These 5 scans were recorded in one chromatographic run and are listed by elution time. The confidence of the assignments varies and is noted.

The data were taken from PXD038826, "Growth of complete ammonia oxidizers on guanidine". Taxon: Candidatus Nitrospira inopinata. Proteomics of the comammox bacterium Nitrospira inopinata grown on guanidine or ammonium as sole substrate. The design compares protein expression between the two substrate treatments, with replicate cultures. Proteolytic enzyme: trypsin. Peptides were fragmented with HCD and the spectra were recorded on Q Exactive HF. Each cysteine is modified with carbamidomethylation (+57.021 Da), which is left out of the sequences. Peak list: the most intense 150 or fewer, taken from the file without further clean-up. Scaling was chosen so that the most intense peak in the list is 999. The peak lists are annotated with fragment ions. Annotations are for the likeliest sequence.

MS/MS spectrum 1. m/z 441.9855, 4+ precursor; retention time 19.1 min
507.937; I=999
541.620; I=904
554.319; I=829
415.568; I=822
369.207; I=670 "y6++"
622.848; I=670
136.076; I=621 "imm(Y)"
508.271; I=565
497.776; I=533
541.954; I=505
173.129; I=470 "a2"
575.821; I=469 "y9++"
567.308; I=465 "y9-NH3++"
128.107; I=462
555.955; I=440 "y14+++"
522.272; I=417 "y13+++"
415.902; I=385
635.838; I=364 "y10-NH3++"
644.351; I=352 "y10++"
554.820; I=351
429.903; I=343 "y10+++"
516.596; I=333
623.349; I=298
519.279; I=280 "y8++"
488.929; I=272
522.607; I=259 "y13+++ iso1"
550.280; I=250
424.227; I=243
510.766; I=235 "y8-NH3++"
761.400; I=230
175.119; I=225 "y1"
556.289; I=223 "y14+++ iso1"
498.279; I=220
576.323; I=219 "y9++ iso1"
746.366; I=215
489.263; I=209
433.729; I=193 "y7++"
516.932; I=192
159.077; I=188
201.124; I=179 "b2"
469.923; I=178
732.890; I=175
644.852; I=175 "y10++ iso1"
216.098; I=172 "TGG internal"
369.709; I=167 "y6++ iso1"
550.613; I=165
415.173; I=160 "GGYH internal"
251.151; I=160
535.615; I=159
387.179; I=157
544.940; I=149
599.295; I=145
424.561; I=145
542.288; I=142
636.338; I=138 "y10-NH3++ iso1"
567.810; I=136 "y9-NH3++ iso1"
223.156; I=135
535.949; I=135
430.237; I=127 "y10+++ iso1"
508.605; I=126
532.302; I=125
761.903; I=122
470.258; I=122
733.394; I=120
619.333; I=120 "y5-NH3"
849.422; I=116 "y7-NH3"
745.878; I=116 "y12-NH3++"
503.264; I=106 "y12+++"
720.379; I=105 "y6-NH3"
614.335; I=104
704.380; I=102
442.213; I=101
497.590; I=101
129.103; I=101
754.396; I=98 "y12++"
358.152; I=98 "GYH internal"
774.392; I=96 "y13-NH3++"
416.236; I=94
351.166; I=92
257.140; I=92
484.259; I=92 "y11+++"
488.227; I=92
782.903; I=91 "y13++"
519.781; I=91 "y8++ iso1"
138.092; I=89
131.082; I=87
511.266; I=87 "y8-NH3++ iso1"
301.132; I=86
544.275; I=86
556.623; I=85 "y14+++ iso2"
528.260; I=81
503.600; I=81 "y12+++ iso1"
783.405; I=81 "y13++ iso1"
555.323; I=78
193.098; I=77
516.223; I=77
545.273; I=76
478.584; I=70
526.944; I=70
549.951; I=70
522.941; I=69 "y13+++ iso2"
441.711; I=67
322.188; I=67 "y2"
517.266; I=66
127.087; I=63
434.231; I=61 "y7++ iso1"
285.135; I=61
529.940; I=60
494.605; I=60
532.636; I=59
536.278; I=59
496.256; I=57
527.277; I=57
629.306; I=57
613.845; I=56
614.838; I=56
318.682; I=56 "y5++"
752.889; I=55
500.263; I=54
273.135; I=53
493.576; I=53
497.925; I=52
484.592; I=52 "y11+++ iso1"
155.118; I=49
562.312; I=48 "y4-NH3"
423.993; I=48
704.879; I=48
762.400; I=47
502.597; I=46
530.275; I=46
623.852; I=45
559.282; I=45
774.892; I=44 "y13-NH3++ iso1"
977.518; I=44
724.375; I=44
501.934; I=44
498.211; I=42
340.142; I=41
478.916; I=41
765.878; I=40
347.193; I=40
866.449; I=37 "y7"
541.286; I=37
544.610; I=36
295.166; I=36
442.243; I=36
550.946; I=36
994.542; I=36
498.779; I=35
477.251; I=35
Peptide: VTGGYHLK[Carbamyl]ETGTRFR - uncertain; [Carbamyl]-VTGGYHLKETGTRFR - outside chance
The fragments leave the site open.

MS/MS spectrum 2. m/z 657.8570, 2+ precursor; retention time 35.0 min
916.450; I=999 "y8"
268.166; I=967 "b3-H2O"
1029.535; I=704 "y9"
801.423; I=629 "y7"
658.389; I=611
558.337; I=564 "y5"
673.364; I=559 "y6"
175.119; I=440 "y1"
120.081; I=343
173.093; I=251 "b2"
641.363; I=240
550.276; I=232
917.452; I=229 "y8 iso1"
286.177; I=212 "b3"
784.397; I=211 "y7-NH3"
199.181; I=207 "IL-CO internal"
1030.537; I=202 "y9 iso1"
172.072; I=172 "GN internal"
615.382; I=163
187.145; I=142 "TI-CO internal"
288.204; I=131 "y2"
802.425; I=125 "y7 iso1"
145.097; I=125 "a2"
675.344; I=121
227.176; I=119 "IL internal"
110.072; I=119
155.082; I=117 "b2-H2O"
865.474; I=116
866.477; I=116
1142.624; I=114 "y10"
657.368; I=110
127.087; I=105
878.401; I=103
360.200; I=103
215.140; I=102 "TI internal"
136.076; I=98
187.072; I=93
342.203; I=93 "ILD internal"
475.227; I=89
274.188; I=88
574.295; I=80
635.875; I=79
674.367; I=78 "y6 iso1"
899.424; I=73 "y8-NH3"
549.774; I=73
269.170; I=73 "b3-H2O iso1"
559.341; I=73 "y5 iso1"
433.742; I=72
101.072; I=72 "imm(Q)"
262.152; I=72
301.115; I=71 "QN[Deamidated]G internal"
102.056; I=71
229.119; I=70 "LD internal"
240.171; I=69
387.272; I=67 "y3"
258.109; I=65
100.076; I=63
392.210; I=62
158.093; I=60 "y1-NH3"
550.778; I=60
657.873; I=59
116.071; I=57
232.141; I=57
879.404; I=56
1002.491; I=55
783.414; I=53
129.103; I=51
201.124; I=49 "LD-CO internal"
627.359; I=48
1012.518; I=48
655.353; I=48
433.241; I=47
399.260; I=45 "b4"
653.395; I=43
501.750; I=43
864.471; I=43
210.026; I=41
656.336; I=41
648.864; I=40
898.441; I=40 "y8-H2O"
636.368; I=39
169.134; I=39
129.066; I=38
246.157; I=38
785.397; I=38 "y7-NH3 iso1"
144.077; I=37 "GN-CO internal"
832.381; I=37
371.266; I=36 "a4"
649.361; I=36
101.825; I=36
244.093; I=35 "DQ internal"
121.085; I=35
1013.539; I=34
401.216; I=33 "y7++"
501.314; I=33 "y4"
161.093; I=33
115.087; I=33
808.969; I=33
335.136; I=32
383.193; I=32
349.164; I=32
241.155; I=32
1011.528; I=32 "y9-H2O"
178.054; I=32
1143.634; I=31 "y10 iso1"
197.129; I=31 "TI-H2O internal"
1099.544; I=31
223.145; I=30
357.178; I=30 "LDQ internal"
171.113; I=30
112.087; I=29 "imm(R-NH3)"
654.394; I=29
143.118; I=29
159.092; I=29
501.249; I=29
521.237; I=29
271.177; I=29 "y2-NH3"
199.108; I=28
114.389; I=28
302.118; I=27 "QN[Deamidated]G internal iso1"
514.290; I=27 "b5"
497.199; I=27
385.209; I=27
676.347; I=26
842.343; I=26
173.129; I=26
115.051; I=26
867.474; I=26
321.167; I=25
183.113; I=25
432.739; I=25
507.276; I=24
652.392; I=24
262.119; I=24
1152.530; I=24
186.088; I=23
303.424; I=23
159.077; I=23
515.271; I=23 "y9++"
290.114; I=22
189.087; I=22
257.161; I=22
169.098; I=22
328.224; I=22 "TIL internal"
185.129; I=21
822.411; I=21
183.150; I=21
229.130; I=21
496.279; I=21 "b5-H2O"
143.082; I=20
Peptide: ATILDQN[Deamidated]GNVLR - secure
Mods: deamidation on N7 | Precursor error: +4.2 ppm | Explained intensity: 59% | From protein: Uncharacterized protein (NITINOP_2097, A0A0S4KUT4) | Residues: 60-71

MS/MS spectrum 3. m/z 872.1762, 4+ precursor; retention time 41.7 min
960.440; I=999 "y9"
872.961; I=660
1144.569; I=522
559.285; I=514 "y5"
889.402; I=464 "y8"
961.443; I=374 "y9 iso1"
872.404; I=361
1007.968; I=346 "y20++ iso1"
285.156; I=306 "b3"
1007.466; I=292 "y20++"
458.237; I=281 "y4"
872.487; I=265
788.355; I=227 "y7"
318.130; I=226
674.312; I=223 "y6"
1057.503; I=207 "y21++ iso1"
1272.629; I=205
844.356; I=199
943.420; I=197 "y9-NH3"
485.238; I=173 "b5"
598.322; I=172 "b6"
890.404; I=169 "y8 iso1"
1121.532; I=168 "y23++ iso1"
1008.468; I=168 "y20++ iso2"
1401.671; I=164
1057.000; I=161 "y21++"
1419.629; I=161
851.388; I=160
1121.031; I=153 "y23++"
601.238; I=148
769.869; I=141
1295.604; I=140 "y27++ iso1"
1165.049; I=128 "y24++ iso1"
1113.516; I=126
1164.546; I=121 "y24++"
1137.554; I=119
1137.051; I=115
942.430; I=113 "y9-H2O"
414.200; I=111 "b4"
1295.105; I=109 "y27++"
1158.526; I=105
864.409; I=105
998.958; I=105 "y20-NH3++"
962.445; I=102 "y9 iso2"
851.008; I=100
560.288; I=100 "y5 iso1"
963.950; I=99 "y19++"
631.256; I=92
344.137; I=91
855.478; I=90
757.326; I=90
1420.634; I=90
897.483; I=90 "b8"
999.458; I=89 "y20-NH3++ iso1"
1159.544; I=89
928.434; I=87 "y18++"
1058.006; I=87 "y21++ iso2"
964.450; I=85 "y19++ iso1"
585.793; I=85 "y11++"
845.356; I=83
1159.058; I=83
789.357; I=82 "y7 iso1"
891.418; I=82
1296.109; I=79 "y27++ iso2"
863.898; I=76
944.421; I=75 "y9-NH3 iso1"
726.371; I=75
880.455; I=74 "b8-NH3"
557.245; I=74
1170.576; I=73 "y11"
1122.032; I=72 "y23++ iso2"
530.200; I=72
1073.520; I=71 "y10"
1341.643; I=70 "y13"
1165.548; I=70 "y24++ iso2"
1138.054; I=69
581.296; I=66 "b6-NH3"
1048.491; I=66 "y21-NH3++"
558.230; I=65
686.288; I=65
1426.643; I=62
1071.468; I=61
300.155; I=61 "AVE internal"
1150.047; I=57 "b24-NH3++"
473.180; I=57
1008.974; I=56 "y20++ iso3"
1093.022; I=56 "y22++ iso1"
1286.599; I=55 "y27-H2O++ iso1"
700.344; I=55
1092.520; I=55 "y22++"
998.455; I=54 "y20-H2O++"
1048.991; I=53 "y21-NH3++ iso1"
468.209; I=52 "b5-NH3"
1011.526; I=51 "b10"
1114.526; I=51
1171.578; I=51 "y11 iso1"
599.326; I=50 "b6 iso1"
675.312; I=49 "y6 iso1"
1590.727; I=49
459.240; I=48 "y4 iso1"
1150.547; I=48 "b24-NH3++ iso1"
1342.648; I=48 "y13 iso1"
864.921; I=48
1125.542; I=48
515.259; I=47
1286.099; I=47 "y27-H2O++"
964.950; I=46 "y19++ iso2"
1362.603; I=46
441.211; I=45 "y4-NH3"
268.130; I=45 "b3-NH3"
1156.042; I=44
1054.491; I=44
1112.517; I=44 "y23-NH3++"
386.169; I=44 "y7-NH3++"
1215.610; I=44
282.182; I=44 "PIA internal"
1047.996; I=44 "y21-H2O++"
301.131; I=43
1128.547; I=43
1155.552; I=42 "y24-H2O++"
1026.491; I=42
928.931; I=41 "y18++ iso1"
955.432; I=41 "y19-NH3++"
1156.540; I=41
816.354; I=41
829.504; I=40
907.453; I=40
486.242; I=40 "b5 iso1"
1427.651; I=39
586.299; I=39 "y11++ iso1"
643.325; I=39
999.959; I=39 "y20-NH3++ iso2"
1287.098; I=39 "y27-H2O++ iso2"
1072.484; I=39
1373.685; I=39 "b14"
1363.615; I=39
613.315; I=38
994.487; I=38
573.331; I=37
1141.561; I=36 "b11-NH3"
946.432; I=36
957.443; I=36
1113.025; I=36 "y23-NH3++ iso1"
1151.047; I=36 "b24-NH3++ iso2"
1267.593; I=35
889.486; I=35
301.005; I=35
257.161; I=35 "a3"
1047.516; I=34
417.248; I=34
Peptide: NAVEALQK[Carbamyl]GGFSGAVSAEGRGDGNPIATNDTPEGR - probable
Mods: carbamylation on K8 | Precursor error: +5.4 ppm | Explained intensity: 59% | From protein: OmpA-like domain-containing protein (NITINOP_1633, A0A0S4KTJ3) | Residues: 201-235

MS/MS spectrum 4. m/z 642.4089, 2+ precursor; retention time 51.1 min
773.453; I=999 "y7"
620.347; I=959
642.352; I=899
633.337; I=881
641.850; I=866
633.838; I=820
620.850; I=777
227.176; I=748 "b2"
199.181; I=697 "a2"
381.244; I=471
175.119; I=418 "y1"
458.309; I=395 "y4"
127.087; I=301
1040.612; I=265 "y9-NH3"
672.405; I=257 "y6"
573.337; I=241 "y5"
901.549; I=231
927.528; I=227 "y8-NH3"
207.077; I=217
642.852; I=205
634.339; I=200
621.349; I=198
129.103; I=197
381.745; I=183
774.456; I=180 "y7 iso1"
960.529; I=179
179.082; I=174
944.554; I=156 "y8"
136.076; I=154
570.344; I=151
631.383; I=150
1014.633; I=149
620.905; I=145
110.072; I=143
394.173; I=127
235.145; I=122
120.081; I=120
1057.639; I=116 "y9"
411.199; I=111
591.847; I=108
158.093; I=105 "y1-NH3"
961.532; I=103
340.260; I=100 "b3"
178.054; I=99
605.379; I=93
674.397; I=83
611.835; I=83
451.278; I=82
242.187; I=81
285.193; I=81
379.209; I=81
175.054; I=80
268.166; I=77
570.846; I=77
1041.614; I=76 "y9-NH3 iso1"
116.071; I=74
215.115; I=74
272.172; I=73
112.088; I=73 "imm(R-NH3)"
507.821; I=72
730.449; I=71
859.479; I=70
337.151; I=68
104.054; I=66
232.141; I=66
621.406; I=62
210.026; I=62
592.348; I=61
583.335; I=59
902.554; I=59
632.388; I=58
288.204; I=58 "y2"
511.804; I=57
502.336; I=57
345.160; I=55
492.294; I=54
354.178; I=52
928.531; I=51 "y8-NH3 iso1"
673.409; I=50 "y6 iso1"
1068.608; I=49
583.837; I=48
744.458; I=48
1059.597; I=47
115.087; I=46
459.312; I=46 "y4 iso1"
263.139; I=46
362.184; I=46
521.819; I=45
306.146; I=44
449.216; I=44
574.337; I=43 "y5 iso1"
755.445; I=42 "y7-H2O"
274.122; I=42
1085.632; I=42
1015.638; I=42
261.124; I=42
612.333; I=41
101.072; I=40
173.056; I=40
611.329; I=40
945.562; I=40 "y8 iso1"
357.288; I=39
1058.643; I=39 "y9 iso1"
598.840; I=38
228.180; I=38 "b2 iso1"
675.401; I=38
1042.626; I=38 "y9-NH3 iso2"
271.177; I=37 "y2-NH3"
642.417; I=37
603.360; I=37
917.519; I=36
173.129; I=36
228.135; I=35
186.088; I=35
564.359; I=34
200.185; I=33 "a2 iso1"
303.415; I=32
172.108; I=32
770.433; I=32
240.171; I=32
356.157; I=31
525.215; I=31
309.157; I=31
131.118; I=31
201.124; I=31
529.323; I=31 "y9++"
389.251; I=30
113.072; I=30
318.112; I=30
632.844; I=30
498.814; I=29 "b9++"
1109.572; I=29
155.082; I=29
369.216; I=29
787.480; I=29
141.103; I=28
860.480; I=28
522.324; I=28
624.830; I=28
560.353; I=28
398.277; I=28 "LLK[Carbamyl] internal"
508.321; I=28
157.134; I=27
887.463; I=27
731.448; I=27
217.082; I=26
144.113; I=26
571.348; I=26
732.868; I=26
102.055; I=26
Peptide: LLLK[Carbamyl]TVDGILR - probable
Mods: carbamylation on K4 | Precursor error: +4.7 ppm | Explained intensity: 29% | From protein: Cytochrome c (NITINOP_0718, A0A0S4KQR1) | Residues: 55-65

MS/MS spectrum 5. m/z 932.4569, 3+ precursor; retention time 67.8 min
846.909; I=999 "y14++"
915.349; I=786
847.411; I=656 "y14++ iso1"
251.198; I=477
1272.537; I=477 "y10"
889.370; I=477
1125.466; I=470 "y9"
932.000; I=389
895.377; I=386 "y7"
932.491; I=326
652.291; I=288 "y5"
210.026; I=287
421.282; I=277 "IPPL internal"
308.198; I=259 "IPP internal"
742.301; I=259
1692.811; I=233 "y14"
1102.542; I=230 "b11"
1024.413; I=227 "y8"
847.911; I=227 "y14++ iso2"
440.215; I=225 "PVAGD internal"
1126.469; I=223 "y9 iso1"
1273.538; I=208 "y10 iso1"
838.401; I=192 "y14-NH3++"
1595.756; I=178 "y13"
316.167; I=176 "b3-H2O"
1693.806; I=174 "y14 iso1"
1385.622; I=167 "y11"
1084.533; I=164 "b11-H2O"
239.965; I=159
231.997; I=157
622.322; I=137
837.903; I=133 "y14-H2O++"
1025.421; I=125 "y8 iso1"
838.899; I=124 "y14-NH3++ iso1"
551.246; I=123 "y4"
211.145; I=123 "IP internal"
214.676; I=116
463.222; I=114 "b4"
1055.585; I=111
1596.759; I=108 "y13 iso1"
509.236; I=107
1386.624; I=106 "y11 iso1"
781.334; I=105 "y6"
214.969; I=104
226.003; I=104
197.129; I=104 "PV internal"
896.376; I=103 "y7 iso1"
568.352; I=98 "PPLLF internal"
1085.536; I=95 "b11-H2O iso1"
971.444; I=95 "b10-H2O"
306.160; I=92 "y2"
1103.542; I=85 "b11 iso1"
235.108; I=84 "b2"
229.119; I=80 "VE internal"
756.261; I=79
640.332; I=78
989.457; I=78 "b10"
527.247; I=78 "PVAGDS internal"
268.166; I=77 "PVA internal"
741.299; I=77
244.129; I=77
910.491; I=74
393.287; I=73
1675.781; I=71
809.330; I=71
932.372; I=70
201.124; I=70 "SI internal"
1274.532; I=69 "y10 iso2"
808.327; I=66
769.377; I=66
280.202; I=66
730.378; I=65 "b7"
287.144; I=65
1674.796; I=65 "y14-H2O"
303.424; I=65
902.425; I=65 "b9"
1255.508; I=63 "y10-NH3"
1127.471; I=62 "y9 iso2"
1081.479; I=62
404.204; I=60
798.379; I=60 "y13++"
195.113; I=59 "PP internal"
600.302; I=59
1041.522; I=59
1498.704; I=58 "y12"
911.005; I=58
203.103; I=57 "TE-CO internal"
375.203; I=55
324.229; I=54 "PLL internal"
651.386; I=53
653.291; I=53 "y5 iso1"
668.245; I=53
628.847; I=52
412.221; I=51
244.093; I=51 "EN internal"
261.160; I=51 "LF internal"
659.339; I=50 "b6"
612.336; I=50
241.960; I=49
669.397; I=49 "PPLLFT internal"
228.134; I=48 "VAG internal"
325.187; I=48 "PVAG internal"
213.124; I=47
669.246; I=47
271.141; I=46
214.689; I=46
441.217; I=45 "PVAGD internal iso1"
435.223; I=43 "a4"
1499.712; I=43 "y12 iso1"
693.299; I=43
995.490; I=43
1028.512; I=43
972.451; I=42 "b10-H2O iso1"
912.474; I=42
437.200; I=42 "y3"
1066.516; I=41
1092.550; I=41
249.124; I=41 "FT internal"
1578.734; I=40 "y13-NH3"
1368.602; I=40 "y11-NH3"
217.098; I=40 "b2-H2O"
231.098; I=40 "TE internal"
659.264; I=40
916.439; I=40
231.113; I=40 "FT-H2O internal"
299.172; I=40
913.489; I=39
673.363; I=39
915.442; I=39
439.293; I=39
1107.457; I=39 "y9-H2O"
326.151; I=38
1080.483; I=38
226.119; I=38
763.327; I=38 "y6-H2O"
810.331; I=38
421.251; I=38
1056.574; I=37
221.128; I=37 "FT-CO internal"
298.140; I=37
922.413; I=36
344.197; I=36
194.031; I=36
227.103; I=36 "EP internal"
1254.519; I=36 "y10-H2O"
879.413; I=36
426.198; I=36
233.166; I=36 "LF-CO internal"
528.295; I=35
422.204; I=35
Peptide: FSVEPVAGDSIPPLLFTENETNMMR at M+1 - secure
Mods: none | Explained intensity: 60% | From protein: Mannosylglycerate hydrolase MGH1-like glycoside hydrolase domain-containing protein (NITINOP_0664, A0A0S4KMP4) | Residues: 249-273